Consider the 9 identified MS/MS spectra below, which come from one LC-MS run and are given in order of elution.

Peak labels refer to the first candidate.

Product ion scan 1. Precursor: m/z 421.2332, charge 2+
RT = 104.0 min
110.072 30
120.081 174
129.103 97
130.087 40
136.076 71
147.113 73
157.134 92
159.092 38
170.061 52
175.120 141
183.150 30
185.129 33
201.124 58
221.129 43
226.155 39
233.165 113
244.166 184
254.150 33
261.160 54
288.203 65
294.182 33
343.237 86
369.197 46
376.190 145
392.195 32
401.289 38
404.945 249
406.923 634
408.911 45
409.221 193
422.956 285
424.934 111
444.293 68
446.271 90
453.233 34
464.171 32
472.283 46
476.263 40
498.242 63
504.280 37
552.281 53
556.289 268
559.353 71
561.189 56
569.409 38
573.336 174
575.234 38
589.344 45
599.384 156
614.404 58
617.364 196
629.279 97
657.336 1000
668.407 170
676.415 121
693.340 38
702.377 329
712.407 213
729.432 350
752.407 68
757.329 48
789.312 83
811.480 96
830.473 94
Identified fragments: {"y1 +R": 175.120, "y3 +FS": 409.221, "y4 +F": 556.289, "y5 +T": 657.336, "b2 +AL": 185.129, "y3-NH3": 392.195, "y6-H2O": 752.407, "a2": 157.134, "imm F": 120.081}
Shortlist:
1. ALTFFSR, probability 0.95
Apparently also in the isolation window: WVFKEEGVLR/3 at m/z 421.57, with y2 288.203, y4 444.293, y5 573.336, y6 702.377, y7 830.473

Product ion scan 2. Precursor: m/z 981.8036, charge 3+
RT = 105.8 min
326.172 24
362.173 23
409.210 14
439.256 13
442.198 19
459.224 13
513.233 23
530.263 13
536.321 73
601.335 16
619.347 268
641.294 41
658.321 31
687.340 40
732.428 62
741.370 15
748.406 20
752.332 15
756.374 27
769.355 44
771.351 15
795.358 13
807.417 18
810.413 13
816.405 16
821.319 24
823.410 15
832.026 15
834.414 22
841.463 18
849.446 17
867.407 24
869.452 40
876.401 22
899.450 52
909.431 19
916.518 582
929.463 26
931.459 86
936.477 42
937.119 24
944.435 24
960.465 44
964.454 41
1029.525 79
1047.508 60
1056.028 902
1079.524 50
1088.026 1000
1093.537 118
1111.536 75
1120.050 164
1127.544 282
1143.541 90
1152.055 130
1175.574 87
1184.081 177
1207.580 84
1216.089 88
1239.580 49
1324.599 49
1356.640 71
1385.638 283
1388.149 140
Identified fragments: {"y4": 536.321, "y5(2+) +D": 326.172, "y6 +P": 748.406, "y7 +T": 849.446, "y9 +PM[Oxidation]": 1093.537, "y14(2+)": 823.410, "y16(2+) +SE": 931.459, "y19(2+) +PSE": 1088.026, "y20(2+) +Q": 1152.055, "y21(2+) +Q": 1216.089, "y24(2+) +SEQ": 1388.149, "b5": 513.233, "b6 +Q": 641.294, "b7 +Q": 769.355, "b16(2+)": 876.401, "y10-NH3": 1175.574, "y19-CH4SO(2+)": 1056.028, "y19-NH3(2+)": 1079.524, "y20-CH4SO(2+)": 1120.050, "y20-NH3(2+)": 1143.541, "y21-CH4SO(2+)": 1184.081, "y21-NH3(2+)": 1207.580, "b7-NH3": 752.332, "precursor-CH4SO(3+)": 960.465}
Shortlist:
1. APSEQQQPSESERPAEVPM[Oxidation]TPDFLTR, probability 0.90

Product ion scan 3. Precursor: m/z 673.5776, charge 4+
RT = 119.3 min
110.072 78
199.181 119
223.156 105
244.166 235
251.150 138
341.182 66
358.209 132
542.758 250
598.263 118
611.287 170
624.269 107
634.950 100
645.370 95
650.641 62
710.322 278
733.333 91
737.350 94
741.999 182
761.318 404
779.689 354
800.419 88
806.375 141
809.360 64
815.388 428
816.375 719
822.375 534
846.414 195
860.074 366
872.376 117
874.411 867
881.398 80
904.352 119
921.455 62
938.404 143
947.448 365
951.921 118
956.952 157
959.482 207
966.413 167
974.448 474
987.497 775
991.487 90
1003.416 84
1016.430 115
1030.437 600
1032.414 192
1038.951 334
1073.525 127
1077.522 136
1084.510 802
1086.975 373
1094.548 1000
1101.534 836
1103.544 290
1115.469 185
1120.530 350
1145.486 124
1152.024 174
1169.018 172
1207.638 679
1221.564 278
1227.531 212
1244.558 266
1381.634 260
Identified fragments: {"y7": 947.448, "y8 +H": 1084.510, "y8(2+)": 542.758, "y9 +H": 1221.564, "y9(2+)": 611.287, "y17(3+)": 741.999, "y18(2+) +L": 1169.018, "y18(3+)": 779.689, "y19(3+) +Q": 822.375, "y20(3+) +L": 860.074, "b18(2+)": 1152.024, "a2": 199.181, "imm H": 110.072}
Shortlist:
1. ILQLC[Carbamidomethyl]DDREDVIHHENWELEK, probability 0.90

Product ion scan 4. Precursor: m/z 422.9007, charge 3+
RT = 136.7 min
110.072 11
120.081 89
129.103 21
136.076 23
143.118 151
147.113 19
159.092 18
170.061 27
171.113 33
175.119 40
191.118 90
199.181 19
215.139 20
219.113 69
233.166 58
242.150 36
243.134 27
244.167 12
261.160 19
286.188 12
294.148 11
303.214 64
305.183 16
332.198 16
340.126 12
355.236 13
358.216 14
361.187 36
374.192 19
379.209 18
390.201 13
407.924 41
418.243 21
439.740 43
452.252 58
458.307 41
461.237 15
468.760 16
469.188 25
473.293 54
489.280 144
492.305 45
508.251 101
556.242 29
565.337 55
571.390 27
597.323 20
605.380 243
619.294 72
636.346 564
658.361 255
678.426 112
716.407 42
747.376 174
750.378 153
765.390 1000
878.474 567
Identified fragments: {"y1 +K": 147.113, "y2 +R": 303.214, "y3 +D": 418.243, "y4 +A": 489.280, "y5 +F": 636.346, "y6 +E": 765.390, "y7 +I": 878.474, "y7(2+)": 439.740, "b2 +GI": 171.113, "b3 +A": 242.150, "y1-H2O": 129.103, "y2-NH3": 286.188, "y6-H2O": 747.376, "y6-H2O(2+)": 374.192, "a2": 143.118, "internal-AF-CO": 191.118, "internal-IE-CO": 215.139, "internal-AF": 219.113, "internal-FI-CO": 233.166, "internal-IE": 243.134, "internal-FI": 261.160, "internal-IAF": 332.198, "internal-FIE": 390.201, "internal-AFIE": 461.237, "imm F": 120.081}
Shortlist:
1. GIAFIEFADRK, probability 0.99

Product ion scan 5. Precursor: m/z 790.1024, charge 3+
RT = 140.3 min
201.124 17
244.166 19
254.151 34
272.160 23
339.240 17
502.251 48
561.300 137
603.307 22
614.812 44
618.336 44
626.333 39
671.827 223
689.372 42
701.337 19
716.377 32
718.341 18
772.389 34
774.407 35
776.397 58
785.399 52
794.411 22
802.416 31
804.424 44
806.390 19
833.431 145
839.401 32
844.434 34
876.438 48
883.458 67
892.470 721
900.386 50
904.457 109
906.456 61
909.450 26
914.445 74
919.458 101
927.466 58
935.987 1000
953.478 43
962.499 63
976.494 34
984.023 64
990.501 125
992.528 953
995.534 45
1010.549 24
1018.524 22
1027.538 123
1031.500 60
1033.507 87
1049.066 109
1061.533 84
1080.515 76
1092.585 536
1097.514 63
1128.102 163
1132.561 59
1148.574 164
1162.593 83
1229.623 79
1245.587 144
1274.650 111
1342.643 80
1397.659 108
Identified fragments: {"y5": 561.300, "y8 +VTD": 876.438, "y12": 1274.650, "y16(2+)": 892.470, "y17(2+) +S": 935.987, "y18(2+) +L": 992.528, "y19(2+) +I": 1049.066, "y20(2+) +S": 1092.585, "y21(2+) +A": 1128.102, "b3 +LAS": 272.160, "y16-H2O(2+)": 883.458, "y17-NH3(2+)": 927.466, "y18-NH3(2+)": 984.023, "b3-H2O": 254.151, "a3": 244.166, "internal-SI": 201.124}
Shortlist:
1. LASILSPQQRPTLSVTDGESLR, probability 0.90

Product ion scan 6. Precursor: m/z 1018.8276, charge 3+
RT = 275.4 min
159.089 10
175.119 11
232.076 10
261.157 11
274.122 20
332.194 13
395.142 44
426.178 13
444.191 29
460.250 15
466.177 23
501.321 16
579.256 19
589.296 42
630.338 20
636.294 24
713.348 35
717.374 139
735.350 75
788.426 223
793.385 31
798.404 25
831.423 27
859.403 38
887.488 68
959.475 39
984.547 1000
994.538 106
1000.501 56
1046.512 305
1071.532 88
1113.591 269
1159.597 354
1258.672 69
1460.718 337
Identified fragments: {"y1 +R": 175.119, "y7": 788.426, "y8 +V": 887.488, "y9 +P": 984.547, "y10 +E": 1113.591, "b2 +AC[Carbamidomethyl]": 232.076, "b3 +Y": 395.142, "b4 +A": 466.177, "b5 +L": 579.256, "b7 +GV": 735.350}
Shortlist:
1. AC[Carbamidomethyl]YALGVLFENM[Oxidation]EAQDLEPVASEVVQR, probability 0.90

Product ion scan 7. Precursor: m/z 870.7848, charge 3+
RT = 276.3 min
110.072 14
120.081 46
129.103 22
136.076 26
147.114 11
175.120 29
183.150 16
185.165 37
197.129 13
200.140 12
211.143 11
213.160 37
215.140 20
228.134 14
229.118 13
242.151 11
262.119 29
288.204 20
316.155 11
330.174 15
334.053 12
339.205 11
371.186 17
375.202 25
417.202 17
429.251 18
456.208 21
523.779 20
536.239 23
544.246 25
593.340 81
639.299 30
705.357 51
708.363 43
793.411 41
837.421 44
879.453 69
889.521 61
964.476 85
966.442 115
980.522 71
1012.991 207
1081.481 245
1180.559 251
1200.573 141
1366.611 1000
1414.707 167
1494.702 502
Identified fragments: {"y1 +R": 175.120, "y5": 593.340, "y6 +D": 708.363, "y7 +E": 837.421, "y8 +E": 966.442, "y9 +D": 1081.481, "y10 +V": 1180.559, "y12 +GE": 1366.611, "y13 +K": 1494.702, "b2 +VL": 213.160, "a2": 185.165, "internal-IT-H2O": 197.129, "internal-NI-CO": 200.140, "internal-IT": 215.140, "internal-NI": 228.134, "internal-LD": 229.118, "internal-FN": 262.119, "internal-LFN": 375.202, "imm F": 120.081, "imm Y": 136.076}
Shortlist:
1. VLFNITLDSIKGEVDEEDAALYR, probability 0.90

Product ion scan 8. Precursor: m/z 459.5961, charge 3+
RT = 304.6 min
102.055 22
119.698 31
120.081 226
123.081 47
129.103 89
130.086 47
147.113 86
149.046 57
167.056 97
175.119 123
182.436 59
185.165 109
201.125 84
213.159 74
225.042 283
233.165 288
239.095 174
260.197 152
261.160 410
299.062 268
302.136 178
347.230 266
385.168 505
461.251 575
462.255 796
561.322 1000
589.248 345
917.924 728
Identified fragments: {"y1 +K": 147.113, "y2 +L": 260.197, "y3 +S": 347.230, "y4 +D": 462.255, "y5 +V": 561.322, "b2 +LF": 261.160, "y1-H2O": 129.103, "y1-NH3": 130.086, "a2": 233.165, "internal-LV-CO": 185.165, "internal-SL": 201.125, "internal-LV": 213.159, "internal-VDS": 302.136, "imm F": 120.081}
Shortlist:
1. LFLVDDLVDSLK, probability 0.99

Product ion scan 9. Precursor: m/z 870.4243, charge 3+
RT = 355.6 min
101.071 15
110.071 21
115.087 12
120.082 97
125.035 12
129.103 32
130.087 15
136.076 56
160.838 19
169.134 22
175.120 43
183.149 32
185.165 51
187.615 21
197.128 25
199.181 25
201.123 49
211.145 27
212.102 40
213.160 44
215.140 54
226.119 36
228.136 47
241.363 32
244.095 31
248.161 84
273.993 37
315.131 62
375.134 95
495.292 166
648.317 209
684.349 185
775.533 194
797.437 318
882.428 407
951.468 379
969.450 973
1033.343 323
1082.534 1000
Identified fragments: {"y2 +TK": 248.161, "y6": 648.317, "y8 +SF": 882.428, "y9 +S": 969.450, "y10 +L": 1082.534, "b2 +VL": 213.160, "b6": 684.349, "b7 +I": 797.437, "y1-H2O": 129.103, "y1-NH3": 130.087, "a2": 185.165, "internal-PI-CO": 183.149, "internal-LS": 201.123, "internal-PI": 211.145, "internal-DQ": 244.095, "internal-DQA": 315.131, "internal-VC[Carbamidomethyl]D": 375.134, "imm Q": 101.071, "imm F": 120.082}
Shortlist:
1. VLVC[Carbamidomethyl]DPIDQAGMDILSSFADVDTK, probability 0.90

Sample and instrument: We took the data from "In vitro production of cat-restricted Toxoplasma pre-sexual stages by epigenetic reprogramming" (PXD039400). The study's record names Homo sapiens and Toxoplasma gondii RH. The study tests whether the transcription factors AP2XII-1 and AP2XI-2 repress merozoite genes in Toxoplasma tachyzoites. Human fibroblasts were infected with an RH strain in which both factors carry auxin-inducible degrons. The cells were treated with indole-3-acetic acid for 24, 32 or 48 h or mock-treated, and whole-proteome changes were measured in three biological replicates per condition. Sample details: strain: RH AP2XII-1 mAID / AP2XI-2 mAID; material: infected human foreskin fibroblast cells; genotype: AP2XII-1 and AP2XI-2 conditional double knockdown (auxin-inducible degron); treatment: indole-3-acetic acid (AP2 depletion); time: 48 h; medium: DMEM with 10% fetal bovine serum. The digesting enzyme was trypsin. The data come from Q Exactive HF.